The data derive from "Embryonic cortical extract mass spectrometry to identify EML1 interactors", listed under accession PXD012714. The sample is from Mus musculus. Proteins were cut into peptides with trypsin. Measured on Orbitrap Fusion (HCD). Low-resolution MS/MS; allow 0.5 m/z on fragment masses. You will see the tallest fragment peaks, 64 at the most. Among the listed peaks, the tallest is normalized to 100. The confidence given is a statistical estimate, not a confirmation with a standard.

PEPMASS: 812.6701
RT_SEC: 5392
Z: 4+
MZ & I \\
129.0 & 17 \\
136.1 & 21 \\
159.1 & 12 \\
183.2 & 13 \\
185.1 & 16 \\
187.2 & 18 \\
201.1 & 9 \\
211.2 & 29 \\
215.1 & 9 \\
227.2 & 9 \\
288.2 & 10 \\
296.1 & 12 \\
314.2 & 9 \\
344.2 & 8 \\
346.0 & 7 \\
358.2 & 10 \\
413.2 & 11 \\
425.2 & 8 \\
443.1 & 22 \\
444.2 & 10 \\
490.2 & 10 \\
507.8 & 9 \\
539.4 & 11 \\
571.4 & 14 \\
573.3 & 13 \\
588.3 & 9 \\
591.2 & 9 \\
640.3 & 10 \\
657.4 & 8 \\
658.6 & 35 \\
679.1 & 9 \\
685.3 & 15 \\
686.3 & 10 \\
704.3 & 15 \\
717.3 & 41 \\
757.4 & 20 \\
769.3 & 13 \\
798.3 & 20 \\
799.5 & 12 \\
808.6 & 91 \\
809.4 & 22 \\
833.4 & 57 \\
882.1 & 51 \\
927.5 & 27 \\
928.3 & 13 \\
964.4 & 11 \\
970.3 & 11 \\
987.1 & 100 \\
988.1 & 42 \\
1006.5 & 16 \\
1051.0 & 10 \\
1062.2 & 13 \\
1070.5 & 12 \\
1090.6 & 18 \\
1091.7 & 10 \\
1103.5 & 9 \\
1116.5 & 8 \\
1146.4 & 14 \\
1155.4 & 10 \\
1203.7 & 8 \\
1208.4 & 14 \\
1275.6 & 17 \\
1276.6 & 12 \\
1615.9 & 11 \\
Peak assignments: 136.1 = immonium Y, 296.1 = b5++, 490.2 = b4, 539.4 = y15+++, 588.3 = y16+++, 591.2 = b5, 640.3 = y6-H2O, 658.6 = y18+++, 704.3 = b6, 757.4 = y7, 799.5 = y15-H2O++, 808.6 = y15++, 833.4 = b7, 882.1 = y16++, 927.5 = y9, 928.3 = y9 isotope, 987.1 = y18++, 1070.5 = b19-H2O++, 1090.6 = y10, 1091.7 = y10 isotope, 1116.5 = y20++, 1146.4 = b10, 1203.7 = y11, 1208.4 = y22++, 1275.6 = b11, 1276.6 = b11 isotope, 1615.9 = y15
Match: KM(ox)DVTIEPSEEPLFPADELYGIVGANLKR
Match probability: 0.99
Could also be: none
Modified residues: oxidation on M2
Precursor mass error: +0.9 ppm
Explained intensity: 55%
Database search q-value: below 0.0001
Taxon: Mus musculus
Neutral mass: 3246.651 Da